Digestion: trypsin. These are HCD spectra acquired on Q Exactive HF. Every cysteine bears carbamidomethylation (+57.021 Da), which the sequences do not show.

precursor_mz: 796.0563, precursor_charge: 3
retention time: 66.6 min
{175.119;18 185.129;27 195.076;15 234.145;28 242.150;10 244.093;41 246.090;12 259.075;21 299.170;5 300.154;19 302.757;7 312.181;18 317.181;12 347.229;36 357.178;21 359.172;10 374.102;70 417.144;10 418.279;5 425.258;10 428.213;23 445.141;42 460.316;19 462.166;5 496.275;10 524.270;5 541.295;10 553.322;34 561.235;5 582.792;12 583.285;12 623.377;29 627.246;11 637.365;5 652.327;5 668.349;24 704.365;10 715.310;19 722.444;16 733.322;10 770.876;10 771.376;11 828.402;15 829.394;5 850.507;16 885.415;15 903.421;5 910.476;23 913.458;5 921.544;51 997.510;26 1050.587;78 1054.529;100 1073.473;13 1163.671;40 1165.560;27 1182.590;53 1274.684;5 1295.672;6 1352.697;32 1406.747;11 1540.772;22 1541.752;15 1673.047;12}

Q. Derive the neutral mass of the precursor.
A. The neutral mass is 2385.147 Da, from (m/z − 1.00728) × 3.

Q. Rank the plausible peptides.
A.
* QM[Oxidation]DAVTAIGMGLQGSLEDQLHR	99%

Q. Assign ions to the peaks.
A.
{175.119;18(y1) 185.129;27(?) 195.076;15(?) 234.145;28(?) 242.150;10(int. LQ) 244.093;41(int. DQ) 246.090;12(int. GMG) 259.075;21(b2-NH3) 299.170;5(int. GLQ) 300.154;19(?) 302.757;7(?) 312.181;18(y2) 317.181;12(?) 347.229;36(?) 357.178;21(int. DQL) 359.172;10(?) 374.102;70(b3-NH3) 417.144;10(?) 418.279;5(?) 425.258;10(y3) 428.213;23(?) 445.141;42(b4-NH3) 460.316;19(?) 462.166;5(b4) 496.275;10(?) 524.270;5(?) 541.295;10(?) 553.322;34(y4) 561.235;5(b5) 582.792;12(y10-H2O²⁺) 583.285;12(y10-NH3²⁺) 623.377;29(?) 627.246;11(?) 637.365;5(?) 652.327;5(?) 668.349;24(y5) 704.365;10(?) 715.310;19(b7-H2O) 722.444;16(?) 733.322;10(b7) 770.876;10(y14²⁺) 771.376;11(y14²⁺ iso1) 828.402;15(b8-H2O) 829.394;5(?) 850.507;16(?) 885.415;15(b9-H2O) 903.421;5(b9) 910.476;23(y7) 913.458;5(y17²⁺) 921.544;51(?) 997.510;26(y8) 1050.587;78(?) 1054.529;100(y9) 1073.473;13(b11-H2O) 1163.671;40(?) 1165.560;27(y10-NH3) 1182.590;53(y10) 1274.684;5(?) 1295.672;6(y11) 1352.697;32(y12) 1406.747;11(?) 1540.772;22(y14) 1541.752;15(?) 1673.047;12(?)}
Likely interfering peptide: ALDQLEAQVYILSK, charge 2, m/z 795.94; its peaks: b2 185.129, y2 234.145, b3 300.154, y3 347.229, b4 428.213, y4 460.316, y5 623.377, y6 722.444, y7 850.507, y8 921.544, y9 1050.587, y10 1163.671